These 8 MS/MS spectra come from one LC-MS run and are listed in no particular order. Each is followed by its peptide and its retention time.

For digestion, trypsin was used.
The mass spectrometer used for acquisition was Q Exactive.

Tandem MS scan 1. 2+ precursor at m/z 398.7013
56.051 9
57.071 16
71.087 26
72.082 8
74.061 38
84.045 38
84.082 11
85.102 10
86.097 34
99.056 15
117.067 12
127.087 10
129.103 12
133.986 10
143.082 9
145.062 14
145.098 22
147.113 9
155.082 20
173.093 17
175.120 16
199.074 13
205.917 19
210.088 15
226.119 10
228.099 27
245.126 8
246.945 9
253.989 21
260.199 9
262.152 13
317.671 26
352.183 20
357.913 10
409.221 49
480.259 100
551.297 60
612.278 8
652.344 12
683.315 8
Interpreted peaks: 74.061 imm(T) | 117.067 a2 | 143.082 internal-AA | 145.062 b2 | 145.098 internal-TA-CO | 155.082 internal-TA-H2O | 173.093 internal-TA | 175.120 y1 | 228.099 b3-H2O | 245.126 y2-NH3 | 262.152 y2 | 317.671 y6-H2O^2+ | 409.221 y3 | 480.259 y4 | 551.297 y5 | 652.344 y6
Proposed peptides:
1. GSTAAFSR, 0.99
Eluted at 20.9 min

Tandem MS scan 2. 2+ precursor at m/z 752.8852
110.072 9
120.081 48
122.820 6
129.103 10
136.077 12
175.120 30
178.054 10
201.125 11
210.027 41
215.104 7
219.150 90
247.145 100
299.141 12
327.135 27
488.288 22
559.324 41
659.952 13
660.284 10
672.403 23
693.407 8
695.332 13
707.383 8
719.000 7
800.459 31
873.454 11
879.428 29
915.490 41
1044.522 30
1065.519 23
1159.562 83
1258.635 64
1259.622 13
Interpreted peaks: 120.081 imm(F) | 175.120 y1 | 215.104 internal-VD | 219.150 a2 | 247.145 b2 | 488.288 y4 | 559.324 y5 | 672.403 y6 | 800.459 y7 | 915.490 y8 | 1044.522 y9 | 1159.562 y10 | 1258.635 y11
Proposed peptides:
1. VFVDEDQIAALER, 0.99
Eluted at 102.8 min

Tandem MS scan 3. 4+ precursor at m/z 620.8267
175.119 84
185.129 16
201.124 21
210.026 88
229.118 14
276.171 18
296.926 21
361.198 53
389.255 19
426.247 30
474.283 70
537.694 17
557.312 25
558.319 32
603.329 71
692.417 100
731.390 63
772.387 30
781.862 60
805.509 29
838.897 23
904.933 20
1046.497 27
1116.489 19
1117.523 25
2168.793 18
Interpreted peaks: 175.119 y1 | 201.124 internal-LD-CO | 229.118 internal-LD | 276.171 b2 | 361.198 y2 | 389.255 b3 | 474.283 y3 | 603.329 y4 | 692.417 b6 | 731.390 y6 | 781.862 y14^2+ | 805.509 b7 | 1046.497 y9 | 1117.523 y10
Proposed peptides:
1. FKIFGVLLDSDKAADEGAEIWR, 0.99
Eluted at 129.5 min

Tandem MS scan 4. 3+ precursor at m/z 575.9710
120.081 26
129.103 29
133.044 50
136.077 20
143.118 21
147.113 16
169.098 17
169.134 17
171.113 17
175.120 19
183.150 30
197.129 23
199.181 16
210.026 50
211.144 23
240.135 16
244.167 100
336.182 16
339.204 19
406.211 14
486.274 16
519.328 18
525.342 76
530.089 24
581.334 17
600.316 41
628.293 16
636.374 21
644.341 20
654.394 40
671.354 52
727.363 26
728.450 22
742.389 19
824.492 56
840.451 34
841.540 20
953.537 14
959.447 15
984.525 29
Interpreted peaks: 120.081 imm(F) | 129.103 y1-H2O | 133.044 imm(C(cam)) | 143.118 internal-AV-CO | 147.113 y1 | 169.098 internal-PA | 171.113 internal-AV | 183.150 internal-LP-CO | 211.144 internal-LP | 240.135 internal-PAA | 244.167 y2 | 339.204 internal-PAAV | 486.274 b5 | 525.342 y5 | 600.316 b6 | 636.374 y6-H2O | 671.354 b7 | 742.389 b8 | 824.492 y8 | 959.447 b10 | 984.525 y9
Proposed peptides:
1. FPAAVNAAC(+57.02)GIEPALPK, 0.98
Eluted at 93.8 min

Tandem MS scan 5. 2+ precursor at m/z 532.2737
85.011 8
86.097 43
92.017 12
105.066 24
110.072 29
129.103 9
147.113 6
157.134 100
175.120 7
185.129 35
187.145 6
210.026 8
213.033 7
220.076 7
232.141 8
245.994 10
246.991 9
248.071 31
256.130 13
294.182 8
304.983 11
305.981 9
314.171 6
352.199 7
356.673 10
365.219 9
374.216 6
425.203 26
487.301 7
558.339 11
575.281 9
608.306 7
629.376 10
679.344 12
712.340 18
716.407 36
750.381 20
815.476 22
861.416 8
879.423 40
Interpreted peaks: 86.097 imm(L/I) | 129.103 y1-H2O | 147.113 y1 | 157.134 a2 | 185.129 b2 | 294.182 y2 | 314.171 b3 | 365.219 y3 | 608.306 y5 | 679.344 y6 | 750.381 y7 | 861.416 y8-H2O | 879.423 y8
Proposed peptides:
1. AIEAANEAFK, 0.99
Probable co-eluting peptide: SC(+57.02)VSAALAAGR (2+, m/z 531.77): 175.120 y1 | 232.141 y2 | 248.071 b2 | 374.216 y4 | 487.301 y5 | 558.339 y6 | 629.376 y7 | 716.407 y8 | 815.476 y9
Eluted at 52.1 min

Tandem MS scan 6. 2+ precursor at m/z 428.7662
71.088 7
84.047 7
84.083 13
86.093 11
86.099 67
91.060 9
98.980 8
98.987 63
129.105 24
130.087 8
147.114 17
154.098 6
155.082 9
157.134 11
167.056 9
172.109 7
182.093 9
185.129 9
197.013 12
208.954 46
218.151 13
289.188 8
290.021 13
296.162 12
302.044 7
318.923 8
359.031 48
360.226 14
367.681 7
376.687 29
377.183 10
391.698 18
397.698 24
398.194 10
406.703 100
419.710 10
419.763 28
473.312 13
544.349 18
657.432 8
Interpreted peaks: 86.099 imm(L/I) | 130.087 y1-NH3 | 147.114 y1 | 172.109 a2 | 182.093 b2-H2O | 218.151 y2 | 289.188 y3 | 296.162 b3-NH3 | 360.226 y4 | 419.763 prec-H2O^2+ | 473.312 y5 | 544.349 y6 | 657.432 y7
Proposed peptides:
1. QALALAAAK, 0.99
Eluted at 41.4 min

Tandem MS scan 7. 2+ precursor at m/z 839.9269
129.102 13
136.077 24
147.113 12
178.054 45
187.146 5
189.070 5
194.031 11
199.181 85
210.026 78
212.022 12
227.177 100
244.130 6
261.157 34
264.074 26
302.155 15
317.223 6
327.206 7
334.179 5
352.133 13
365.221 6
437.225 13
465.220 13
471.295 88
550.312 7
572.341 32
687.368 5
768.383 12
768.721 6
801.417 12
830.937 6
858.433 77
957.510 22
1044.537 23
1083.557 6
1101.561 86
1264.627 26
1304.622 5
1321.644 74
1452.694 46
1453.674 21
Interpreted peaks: 129.102 y1-H2O | 136.077 imm(Y) | 147.113 y1 | 189.070 internal-MG | 199.181 a2 | 227.177 b2 | 244.130 y2-NH3 | 261.157 y2 | 302.155 internal-LMG | 352.133 internal-MGY | 465.220 internal-LMGY | 471.295 y4 | 572.341 y5 | 687.368 y6 | 801.417 y7 | 830.937 prec-H2O^2+ | 858.433 y8 | 957.510 y9 | 1044.537 y10 | 1083.557 y11-H2O | 1101.561 y11 | 1264.627 y12 | 1304.622 y13-NH3 | 1321.644 y13 | 1452.694 y14
Proposed peptides:
1. ILMGYGSVGNDTPINK, 0.99
Eluted at 84.0 min

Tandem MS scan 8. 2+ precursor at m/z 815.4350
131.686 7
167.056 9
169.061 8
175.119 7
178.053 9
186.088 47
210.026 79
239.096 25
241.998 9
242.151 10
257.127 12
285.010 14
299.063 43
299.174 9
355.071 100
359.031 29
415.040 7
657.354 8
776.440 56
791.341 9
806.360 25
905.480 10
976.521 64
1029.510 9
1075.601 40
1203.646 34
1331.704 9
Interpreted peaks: 169.061 b2-NH3 | 175.119 y1 | 186.088 b2 | 299.174 b3 | 657.354 y11-H2O^2+ | 776.440 y6 | 905.480 y7 | 976.521 y8 | 1203.646 y10 | 1331.704 y11
Proposed peptides:
1. GQIQQVAEPIDLYR, 0.99
Eluted at 89.8 min